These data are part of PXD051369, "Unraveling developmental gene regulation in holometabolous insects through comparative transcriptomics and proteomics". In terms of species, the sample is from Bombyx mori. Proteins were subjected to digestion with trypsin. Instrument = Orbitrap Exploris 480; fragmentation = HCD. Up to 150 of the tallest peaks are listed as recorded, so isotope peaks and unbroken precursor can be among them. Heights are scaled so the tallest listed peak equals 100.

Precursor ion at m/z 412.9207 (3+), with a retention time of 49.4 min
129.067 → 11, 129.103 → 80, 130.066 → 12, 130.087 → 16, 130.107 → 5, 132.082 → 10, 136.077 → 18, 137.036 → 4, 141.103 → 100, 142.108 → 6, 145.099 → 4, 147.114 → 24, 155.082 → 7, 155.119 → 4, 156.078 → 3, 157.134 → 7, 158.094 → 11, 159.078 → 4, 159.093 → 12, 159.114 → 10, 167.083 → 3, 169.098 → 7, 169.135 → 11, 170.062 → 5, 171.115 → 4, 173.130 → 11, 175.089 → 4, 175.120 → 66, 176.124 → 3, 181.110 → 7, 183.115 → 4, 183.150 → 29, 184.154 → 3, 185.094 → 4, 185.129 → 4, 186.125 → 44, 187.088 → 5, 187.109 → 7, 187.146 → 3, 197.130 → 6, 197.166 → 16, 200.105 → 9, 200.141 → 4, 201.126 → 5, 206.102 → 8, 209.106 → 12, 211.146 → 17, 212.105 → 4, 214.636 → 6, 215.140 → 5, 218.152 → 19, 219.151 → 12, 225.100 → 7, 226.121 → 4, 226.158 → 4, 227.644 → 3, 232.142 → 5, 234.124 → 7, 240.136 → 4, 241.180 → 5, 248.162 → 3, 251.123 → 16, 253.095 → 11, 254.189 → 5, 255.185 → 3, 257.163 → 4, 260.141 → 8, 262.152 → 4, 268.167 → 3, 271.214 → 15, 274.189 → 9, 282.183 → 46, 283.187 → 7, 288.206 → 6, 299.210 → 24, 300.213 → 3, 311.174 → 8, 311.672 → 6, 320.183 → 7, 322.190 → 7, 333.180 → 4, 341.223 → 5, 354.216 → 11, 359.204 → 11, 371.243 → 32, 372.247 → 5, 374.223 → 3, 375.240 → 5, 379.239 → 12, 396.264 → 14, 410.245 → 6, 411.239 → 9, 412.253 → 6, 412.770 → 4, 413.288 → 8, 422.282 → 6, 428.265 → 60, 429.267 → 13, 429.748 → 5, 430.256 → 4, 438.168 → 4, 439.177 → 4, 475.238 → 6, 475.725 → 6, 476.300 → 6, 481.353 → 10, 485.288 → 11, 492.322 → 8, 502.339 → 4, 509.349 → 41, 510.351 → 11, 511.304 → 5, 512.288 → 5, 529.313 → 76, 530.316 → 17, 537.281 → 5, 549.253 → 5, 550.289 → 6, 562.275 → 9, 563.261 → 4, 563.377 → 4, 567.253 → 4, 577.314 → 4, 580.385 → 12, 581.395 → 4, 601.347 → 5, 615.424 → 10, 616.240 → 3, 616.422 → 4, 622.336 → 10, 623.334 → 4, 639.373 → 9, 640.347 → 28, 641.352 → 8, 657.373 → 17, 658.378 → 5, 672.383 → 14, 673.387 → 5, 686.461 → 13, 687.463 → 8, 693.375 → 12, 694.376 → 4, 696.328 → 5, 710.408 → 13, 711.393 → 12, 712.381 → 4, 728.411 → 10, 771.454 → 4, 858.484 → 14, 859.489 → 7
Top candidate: (+57.02)-KIPIAQTGPVR (low); K(+57.02)IPIAQTGPVR (very low)
The peaks do not settle the modification site.
Precursor neutral mass: 1235.740 Da
Ion assignments for the first candidate: b2-18(2+) at 141.103 | y5 at 529.313 | y1 at 175.120 | y4 at 428.265 | b2-17 at 282.183 | b1 at 186.125 | b4 at 509.349 | y3 at 371.243 | int. IP-28 at 183.150 | y6-17 at 640.347 | b2 at 299.210 | int. IP at 211.146 | y5 M+1 at 530.316 | y6 at 657.373 | a2 at 271.214 | b3 at 396.264 | y4 M+1 at 429.267 | b3-17 at 379.239 | b5 at 580.385 | int. PV-28 at 169.135 | y3-17 at 354.216 | y1-17 at 158.094 | b4 M+1 at 510.351 | y7 at 728.411 | a4 at 481.353 | y4-17 at 411.239 | int. AQ at 200.105 | y2 at 274.189 | y6-17 M+1 at 641.352 | b4-17 at 492.322 | y6-18(2+) at 320.183 | int. IA-28 at 157.134 | int. GP at 155.082 | b2-17 M+1 at 283.187 | int. PIAQ at 410.245 | int. PV at 197.130 | y4(2+) at 214.636 | y5-17 at 512.288 | y6 M+1 at 658.378 | y5-18 at 511.304 | y3 M+1 at 372.247 | int. IA at 185.129 | y2-17 at 257.163 | int. TG at 159.078 | int. IP-28 M+1 at 184.154 | y1 M+1 at 176.124 | b2 M+1 at 300.213